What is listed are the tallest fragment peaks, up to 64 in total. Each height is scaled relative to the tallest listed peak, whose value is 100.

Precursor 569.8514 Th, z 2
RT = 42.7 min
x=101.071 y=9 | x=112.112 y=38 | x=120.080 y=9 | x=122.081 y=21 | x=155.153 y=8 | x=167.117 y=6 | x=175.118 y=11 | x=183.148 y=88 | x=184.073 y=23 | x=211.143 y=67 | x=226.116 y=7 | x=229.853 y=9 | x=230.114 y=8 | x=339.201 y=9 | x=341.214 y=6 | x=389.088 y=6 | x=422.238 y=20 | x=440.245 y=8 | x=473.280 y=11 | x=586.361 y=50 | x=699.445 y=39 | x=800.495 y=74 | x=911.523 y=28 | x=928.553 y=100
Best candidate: [Delta:H(2)C(2)]-IAQTLLNLAR - 75%
Precursor neutral mass: 1137.688 Da
What each peak is: 101.071 (immonium Q) | 112.112 (a_1) | 175.118 (y_1) | 183.148 (a_2) | 211.143 (b_2) | 230.114 (int(QT)) | 339.201 (b_3) | 341.214 (int(LLN)) | 422.238 (b_4-H2O) | 440.245 (b_4) | 473.280 (y_4) | 586.361 (y_5) | 699.445 (y_6) | 800.495 (y_7) | 911.523 (y_8-NH3) | 928.553 (y_8)

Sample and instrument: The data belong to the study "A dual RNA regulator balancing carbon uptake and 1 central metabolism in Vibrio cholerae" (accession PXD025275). Organism of origin: Vibrio cholerae O1 biovar El Tor str. N16961. Co-immunoprecipitation proteomics to identify proteins binding the small protein VcdP in Vibrio cholerae. Wild-type cells carrying an empty vector control or a SPA-tagged VcdP over-expression plasmid were pulled down with anti-FLAG antibody, in three replicates each. Sample details: material: cell lysate immunoprecipitate; genotype: wild type with empty vector control; treatment: anti-FLAG pull-down; medium: LB; time: mid-log phase. The peptides come from proteins digested with trypsin. The measurements used Q Exactive Plus as the mass spectrometer and HCD for fragmentation.